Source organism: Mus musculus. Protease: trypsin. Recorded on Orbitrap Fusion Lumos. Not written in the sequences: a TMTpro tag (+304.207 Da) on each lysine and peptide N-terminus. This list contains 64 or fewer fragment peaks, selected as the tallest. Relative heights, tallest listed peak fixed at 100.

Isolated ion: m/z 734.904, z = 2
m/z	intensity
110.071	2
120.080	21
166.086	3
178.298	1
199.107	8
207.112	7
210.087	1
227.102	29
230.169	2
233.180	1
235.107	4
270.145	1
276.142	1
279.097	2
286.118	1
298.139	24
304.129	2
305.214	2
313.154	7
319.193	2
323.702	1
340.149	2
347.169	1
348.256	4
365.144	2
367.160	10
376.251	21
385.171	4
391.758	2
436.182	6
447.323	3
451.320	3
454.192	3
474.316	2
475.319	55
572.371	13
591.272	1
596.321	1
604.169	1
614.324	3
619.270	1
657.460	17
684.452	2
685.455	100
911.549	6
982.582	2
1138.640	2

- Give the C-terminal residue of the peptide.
  F, phenylalanine.

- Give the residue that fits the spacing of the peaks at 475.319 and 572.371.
  gap=97.052; residue=proline (P); residue mass=97.053

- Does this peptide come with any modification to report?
  None.

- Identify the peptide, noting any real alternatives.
  AVPIPEASSFF - 99%

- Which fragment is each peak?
  120.08 imm F
166.09 y1
199.11 int(PE-CO)
207.11 int(SF-CO)
227.10 int(PE)
235.11 int(SF)
298.14 int(PEA)
305.21 whole tag
313.15 y2
348.26 a1
376.25 b1
385.17 int(PEAS)
447.32 a2
475.32 b2
572.37 b3
619.27 int(PEASSF)
657.46 a4
685.46 b4
911.55 b6
982.58 b7
1138.64 b9-H2O